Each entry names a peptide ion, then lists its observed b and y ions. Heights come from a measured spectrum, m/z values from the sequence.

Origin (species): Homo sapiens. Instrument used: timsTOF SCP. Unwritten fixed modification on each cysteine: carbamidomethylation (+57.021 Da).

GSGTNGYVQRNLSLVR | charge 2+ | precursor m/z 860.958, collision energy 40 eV
387.271,56 y3
417.173,100 b5
474.194,74 b6
474.303,41 y4
587.388,54 y5
701.430,26 y6

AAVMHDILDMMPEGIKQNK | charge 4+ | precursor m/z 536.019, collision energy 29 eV
242.150,22 b3
369.684,28 b7 2+
389.214,11 y3
457.259,100 y8 2+
510.249,43 b5
517.309,16 y4
522.779,18 y9 2+
588.299,24 y10 2+
625.276,55 b6
630.393,22 y5
645.813,24 y11 2+
687.415,24 y6
738.360,27 b7
816.457,13 y7
913.510,30 y8
966.471,13 b9

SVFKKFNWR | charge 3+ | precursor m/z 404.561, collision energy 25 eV
361.198,41 y2
375.706,37 y5 2+
439.753,47 y6 2+
475.241,15 y3
513.288,5 y7 2+
622.310,31 y4
750.405,100 y5
878.500,25 y6

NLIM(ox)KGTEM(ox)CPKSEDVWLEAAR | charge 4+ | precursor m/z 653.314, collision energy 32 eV
228.134,29 b2
246.156,11 y2
280.164,9 y5 2+
317.193,44 y3
341.218,13 b3
446.236,52 y4
488.254,10 b4
559.320,100 y5
605.767,9 b10 2+
616.349,15 b5
652.336,14 y11 2+
673.370,8 b6
700.862,9 y12 2+
745.399,24 y6
826.378,17 b14 2+
854.395,11 y14 2+
883.892,14 b15 2+
903.460,5 b8
933.426,28 b16 2+
997.951,10 y17 2+
1026.465,10 b17 2+
1050.496,11 b9
1088.537,6 y9
1147.529,3 b19 2+
1210.526,4 b10

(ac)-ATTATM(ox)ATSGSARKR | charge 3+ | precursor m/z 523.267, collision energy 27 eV
381.222,31 y7 2+
431.746,45 y8 2+
467.265,43 y9 2+
540.783,56 y10 2+
591.306,100 y11 2+
626.825,37 y12 2+
674.406,5 y6
677.349,35 y13 2+

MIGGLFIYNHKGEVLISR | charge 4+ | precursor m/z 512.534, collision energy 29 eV
375.235,52 y3
451.277,77 y8 2+
488.319,60 y4
519.806,81 y9 2+
576.828,83 y10 2+
658.359,83 y11 2+
714.902,90 y12 2+
773.452,38 y7
788.436,66 y13 2+
901.547,12 y8
901.999,100 y16 2+

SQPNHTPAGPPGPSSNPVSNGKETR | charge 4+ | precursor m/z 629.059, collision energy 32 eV
276.167,36 y2
396.204,52 y7 2+
405.209,59 y3
494.236,48 b10 2+
494.265,41 y9 2+
533.304,64 y4
564.253,34 b5
590.326,33 y5
638.318,64 y12 2+
665.300,7 b6
686.844,100 y13 2+
704.369,32 y6
715.355,6 y14 2+
762.353,30 b7
763.882,62 y15 2+
791.401,63 y7
812.379,8 b17 2+
812.408,60 y16 2+
833.390,16 b8
890.411,33 b9
890.469,35 y8
924.964,33 y19 2+
987.522,33 y9
1101.565,25 y10
1188.597,7 y11
1372.682,15 y13

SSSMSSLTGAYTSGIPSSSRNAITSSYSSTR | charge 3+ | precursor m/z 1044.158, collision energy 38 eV
393.144,74 b4
480.176,43 b5
680.292,11 b7
781.340,61 b8
850.914,89 y16 2+
909.398,51 b10
935.966,67 y18 2+
979.482,88 y19 2+
1172.558,50 b24 2+
1175.567,26 y23 2+
1226.091,100 y24 2+

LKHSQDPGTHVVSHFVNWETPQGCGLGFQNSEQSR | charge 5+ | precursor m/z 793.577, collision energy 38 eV
379.245,13 b3
390.210,24 y3
466.277,33 b4
498.231,21 y8 2+
519.252,8 y4
526.741,60 y9 2+
551.275,54 b10 2+
583.283,58 y10 2+
600.810,19 b11 2+
606.284,26 y5
709.363,36 b6
720.320,15 y13 2+
720.327,55 y6
762.389,100 b14 2+
806.416,53 b7
832.876,46 y15 2+
848.386,27 y7
883.400,71 y16 2+
942.479,29 b17 2+
1035.519,31 b18 2+
1052.476,13 y9
1386.712,6 b13

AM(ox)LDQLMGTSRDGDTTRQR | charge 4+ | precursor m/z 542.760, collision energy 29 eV
303.178,48 y2
331.191,100 y5 2+
417.215,82 y7 2+
447.191,38 b4
459.279,48 y3
596.295,27 y10 2+
646.819,45 y11 2+
661.374,43 y5
675.329,69 y12 2+
776.401,40 y6
861.421,52 y15 2+
933.428,42 b17 2+
948.449,31 y8
1064.475,20 b10

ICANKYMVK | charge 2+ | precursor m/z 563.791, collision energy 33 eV
246.181,73 y2
274.122,76 b2
345.159,25 b3
377.222,66 y3
459.202,89 b4
540.285,51 y4
587.297,79 b5
668.380,27 y5
750.360,58 b6
782.423,42 y6
853.460,100 y7
881.401,38 b7
1013.491,73 y8